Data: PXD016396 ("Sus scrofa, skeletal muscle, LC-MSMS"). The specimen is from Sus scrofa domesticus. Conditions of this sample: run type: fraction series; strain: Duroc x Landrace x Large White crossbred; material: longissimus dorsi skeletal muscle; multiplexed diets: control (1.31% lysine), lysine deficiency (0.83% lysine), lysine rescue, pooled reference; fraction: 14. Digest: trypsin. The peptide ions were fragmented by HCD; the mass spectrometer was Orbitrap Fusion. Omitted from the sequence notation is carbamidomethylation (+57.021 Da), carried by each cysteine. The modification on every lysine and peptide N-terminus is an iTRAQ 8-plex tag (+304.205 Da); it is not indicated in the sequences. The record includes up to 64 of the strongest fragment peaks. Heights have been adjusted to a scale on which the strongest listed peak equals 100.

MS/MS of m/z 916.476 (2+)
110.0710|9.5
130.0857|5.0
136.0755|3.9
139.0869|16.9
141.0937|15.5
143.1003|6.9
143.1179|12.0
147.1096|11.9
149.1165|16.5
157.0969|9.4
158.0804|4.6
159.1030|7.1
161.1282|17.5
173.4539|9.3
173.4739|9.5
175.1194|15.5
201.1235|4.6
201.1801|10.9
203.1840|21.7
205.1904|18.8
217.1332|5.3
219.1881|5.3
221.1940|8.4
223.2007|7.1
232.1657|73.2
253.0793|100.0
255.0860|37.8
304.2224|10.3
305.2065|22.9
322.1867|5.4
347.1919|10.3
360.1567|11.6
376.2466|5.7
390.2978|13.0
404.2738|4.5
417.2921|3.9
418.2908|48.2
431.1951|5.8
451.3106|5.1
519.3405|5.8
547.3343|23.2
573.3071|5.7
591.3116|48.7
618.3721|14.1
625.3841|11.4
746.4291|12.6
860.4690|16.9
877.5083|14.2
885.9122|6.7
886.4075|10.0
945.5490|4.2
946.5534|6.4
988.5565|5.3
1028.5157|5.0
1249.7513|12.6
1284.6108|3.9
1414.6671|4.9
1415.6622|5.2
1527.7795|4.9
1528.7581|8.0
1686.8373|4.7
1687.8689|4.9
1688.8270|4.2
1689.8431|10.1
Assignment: ITGLQEGNTYEFR (0.90)
Modified residues: only the fixed ones
Monoisotopic mass: 1830.9419 Da
Bonds covered: 5 of 12
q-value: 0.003
Neutral mass: 1830.937 Da
Order taken from the database: G3-E6, G7-E11
Fragment ions: y1 = 175.1194 | y2 = 322.1867 | y7 = 886.4075 | y12 = 1414.6671 | b1 = 418.2908 | b2 = 519.3405 | b6 = 946.5534 | a1 = 390.2978 | imm. Y = 136.0755 | y12 M+1 = 1415.6622